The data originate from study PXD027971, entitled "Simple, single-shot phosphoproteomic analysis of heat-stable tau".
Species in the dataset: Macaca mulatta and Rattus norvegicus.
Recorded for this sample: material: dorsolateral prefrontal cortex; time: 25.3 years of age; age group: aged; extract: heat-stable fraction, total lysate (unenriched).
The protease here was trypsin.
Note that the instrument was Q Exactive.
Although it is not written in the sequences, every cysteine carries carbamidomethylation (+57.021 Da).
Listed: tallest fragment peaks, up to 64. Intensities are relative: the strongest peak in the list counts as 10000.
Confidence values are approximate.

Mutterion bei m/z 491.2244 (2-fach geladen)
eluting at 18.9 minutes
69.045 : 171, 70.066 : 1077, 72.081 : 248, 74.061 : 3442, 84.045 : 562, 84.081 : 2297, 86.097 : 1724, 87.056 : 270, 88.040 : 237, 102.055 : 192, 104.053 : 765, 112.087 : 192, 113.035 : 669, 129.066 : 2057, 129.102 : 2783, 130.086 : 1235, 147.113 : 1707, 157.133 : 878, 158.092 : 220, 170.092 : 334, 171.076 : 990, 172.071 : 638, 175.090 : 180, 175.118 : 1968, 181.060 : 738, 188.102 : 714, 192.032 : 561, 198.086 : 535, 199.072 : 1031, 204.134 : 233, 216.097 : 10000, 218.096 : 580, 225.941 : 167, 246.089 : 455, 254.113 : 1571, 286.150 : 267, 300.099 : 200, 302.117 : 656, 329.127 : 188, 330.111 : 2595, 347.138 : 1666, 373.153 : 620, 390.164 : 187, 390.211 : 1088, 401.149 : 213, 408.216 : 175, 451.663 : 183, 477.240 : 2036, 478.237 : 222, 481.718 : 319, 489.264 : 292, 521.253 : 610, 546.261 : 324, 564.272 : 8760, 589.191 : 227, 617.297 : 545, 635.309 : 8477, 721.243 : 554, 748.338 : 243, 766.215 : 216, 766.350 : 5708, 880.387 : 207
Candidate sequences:
#1 TNMASSSQR - 0.99
Error: -0.3 ppm; Backbone bonds with an ion: 7 of 8; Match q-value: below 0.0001
Annotated peaks:
69.045 : 171 "unassigned", 70.066 : 1077 "unassigned", 72.081 : 248 "unassigned", 74.061 : 3442 "a1", 84.045 : 562 "Imm-Q-NH3", 84.081 : 2297 "unassigned", 86.097 : 1724 "unassigned", 87.056 : 270 "Imm-N", 88.040 : 237 "unassigned", 102.055 : 192 "unassigned", 104.053 : 765 "Imm-M", 112.087 : 192 "Imm-R-NH3", 113.035 : 669 "unassigned", 129.066 : 2057 "unassigned", 129.102 : 2783 "unassigned", 130.086 : 1235 "unassigned", 147.113 : 1707 "unassigned", 157.133 : 878 "unassigned", 158.092 : 220 "y1-NH3", 170.092 : 334 "unassigned", 171.076 : 990 "unassigned", 172.071 : 638 "unassigned", 175.090 : 180 "unassigned", 175.118 : 1968 "y1", 181.060 : 738 "unassigned", 188.102 : 714 "a2", 192.032 : 561 "unassigned", 198.086 : 535 "b2-H2O", 199.072 : 1031 "b2-NH3", 204.134 : 233 "unassigned", 216.097 : 10000 "b2", 218.096 : 580 "int. NM-CO", 225.941 : 167 "unassigned", 246.089 : 455 "int. NM", 254.113 : 1571 "unassigned", 286.150 : 267 "y2-NH3", 300.099 : 200 "unassigned", 302.117 : 656 "unassigned", 329.127 : 188 "b3-H2O", 330.111 : 2595 "b3-NH3", 347.138 : 1666 "b3", 373.153 : 620 "unassigned", 390.164 : 187 "int. SSSQ", 390.211 : 1088 "y3", 401.149 : 213 "b4-NH3", 408.216 : 175 "unassigned", 451.663 : 183 "unassigned", 477.240 : 2036 "y4", 478.237 : 222 "unassigned", 481.718 : 319 "unassigned", 489.264 : 292 "unassigned", 521.253 : 610 "unassigned", 546.261 : 324 "y5-H2O", 564.272 : 8760 "y5", 589.191 : 227 "unassigned", 617.297 : 545 "y6-H2O", 635.309 : 8477 "y6", 721.243 : 554 "unassigned", 748.338 : 243 "y7-H2O", 766.215 : 216 "unassigned", 766.350 : 5708 "y7", 880.387 : 207 "y8"